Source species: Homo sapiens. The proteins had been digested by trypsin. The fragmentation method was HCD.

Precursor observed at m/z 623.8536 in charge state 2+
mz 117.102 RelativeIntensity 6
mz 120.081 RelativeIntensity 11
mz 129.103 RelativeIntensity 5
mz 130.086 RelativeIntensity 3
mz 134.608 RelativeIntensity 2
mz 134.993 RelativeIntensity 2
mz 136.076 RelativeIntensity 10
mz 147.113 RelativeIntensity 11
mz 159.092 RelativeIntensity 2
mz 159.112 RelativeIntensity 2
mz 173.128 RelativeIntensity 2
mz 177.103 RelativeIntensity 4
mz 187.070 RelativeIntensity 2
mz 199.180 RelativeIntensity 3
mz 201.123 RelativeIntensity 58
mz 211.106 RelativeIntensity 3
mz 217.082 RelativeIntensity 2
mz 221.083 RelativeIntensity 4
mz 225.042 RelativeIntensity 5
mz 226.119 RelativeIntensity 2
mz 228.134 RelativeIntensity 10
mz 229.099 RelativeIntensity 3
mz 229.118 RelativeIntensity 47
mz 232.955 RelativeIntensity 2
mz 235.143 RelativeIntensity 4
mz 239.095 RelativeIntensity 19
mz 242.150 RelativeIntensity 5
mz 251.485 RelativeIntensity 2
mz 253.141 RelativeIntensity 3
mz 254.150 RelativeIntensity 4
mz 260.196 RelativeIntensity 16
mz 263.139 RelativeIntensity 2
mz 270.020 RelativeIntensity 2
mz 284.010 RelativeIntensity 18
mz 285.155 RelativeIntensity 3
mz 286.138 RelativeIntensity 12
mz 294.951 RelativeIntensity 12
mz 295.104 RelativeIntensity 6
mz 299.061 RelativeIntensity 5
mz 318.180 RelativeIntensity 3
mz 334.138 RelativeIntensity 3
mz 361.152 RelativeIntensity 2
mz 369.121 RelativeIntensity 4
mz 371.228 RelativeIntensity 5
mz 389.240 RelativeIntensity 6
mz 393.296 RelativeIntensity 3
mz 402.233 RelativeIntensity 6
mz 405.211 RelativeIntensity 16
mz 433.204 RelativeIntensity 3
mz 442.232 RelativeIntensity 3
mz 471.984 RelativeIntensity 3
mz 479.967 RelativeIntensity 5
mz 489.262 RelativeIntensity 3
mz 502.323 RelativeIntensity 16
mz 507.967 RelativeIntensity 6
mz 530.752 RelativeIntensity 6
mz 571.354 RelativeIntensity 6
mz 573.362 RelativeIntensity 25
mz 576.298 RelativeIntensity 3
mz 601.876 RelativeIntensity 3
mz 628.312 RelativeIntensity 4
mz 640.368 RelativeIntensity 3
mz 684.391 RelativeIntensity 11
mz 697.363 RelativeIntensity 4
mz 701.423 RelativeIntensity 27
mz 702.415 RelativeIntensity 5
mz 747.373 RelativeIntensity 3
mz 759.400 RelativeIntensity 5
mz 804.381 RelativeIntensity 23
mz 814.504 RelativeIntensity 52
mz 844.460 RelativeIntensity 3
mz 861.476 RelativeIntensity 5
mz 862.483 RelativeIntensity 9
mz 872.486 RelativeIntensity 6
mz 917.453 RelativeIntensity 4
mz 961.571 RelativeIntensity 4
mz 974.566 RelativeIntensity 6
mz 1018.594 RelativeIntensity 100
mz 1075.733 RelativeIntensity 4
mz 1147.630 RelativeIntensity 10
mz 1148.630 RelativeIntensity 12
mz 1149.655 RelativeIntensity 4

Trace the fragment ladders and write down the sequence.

A neutral mass of 1245.693 Da follows from the precursor at m/z 623.8536 with charge 2+.

The y series is read from the C-terminus and starts from water plus a proton (19.018):
y1 147.113: +128.095 = K
y2 260.196: +113.083 = L/I
y3 389.240: +129.044 = E
y4 502.323: +113.083 = L/I
y5 573.362: +71.039 = A
y6 701.423: +128.061 = Q
y7 814.504: +113.081 = L/I
y8 961.571: +147.067 = F
y9 1018.594: +57.023 = G
y10 1147.630: +129.036 = a mass that would fit E
Delta (MH+ - last y): 99.07 = V

b series, N-terminal end first, starting from the mass of a proton (1.007):
b2 229.118: +228.111 = possibly D + L/I, or E + V, or M + P
b3 286.138: +57.020 = G
b4 433.204: +147.066 = F

Result: V[129.036]GFLQALELK, incomplete where a mass is shown. I and L are not distinguished.

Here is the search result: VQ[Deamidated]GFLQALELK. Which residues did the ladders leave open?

Gap 129.036 -> Q[Deamidated] (129.043)
The whole peptide comes to 1245.697 Da, against 1245.693 measured.

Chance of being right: 99%
Assignments: F immonium (120.081), y_1-H2O (129.103), y_1-NH3 (130.086), y_1 (147.113), internal-Q[Deamidated]G (187.070), a_2 (201.123), b_2-H2O (211.106), b_2 (229.118), internal-LQ (242.150), y_2 (260.196), b_3 (286.138), internal-GFL (318.180), internal-Q[Deamidated]GF (334.138), y_3-H2O (371.228), y_3 (389.240), a_4 (405.211), b_4 (433.204), internal-QALE (442.232), y_4 (502.323), y_5 (573.362), y_6-NH3 (684.391), y_6 (701.423), y_7 (814.504), y_8 (961.571), y_9 (1018.594), y_10 (1147.630), y_10 isotope (1148.630)